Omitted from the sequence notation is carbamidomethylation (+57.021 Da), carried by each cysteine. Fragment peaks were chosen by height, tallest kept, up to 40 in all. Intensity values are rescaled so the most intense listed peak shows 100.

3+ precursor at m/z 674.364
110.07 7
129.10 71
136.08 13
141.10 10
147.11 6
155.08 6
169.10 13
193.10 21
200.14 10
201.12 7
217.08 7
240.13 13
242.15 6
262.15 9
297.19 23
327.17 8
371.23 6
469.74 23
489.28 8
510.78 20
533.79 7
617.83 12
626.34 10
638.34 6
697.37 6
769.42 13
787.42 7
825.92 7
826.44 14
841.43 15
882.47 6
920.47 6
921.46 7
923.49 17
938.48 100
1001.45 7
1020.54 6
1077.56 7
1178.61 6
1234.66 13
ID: KEISLSEPAKPGSAHVQSR
Probability correct: 0.99
Next best: none found
Modifications: none; Molecular formula: C86H145N27O29; Calculated monoisotopic mass: 2020.0702 Da; Measured neutral mass: 2020.070 Da
Explained peaks:
110.07 7 imm. H
129.10 71 none
136.08 13 none
141.10 10 int. PA-CO
147.11 6 none
155.08 6 int. PG
169.10 13 int. PA
193.10 21 none
200.14 10 int. AK
201.12 7 int. IS
217.08 7 int. SE
240.13 13 b2-H2O
242.15 6 none
262.15 9 y2
297.19 23 int. PAK
327.17 8 none
371.23 6 b3
469.74 23 y9^2
489.28 8 y4
510.78 20 none
533.79 7 y10^2
617.83 12 y12^2
626.34 10 y5
638.34 6 none
697.37 6 y6
769.42 13 none
787.42 7 b7
825.92 7 y16^2
826.44 14 none
841.43 15 y8
882.47 6 y17^2
920.47 6 y9-H2O
921.46 7 y9-NH3
923.49 17 none
938.48 100 y9
1001.45 7 none
1020.54 6 none
1077.56 7 none
1178.61 6 none
1234.66 13 y12

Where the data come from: Sample details: run type: standard. MS/MS fragmentation: HCD. Origin: chemical peptide synthesis.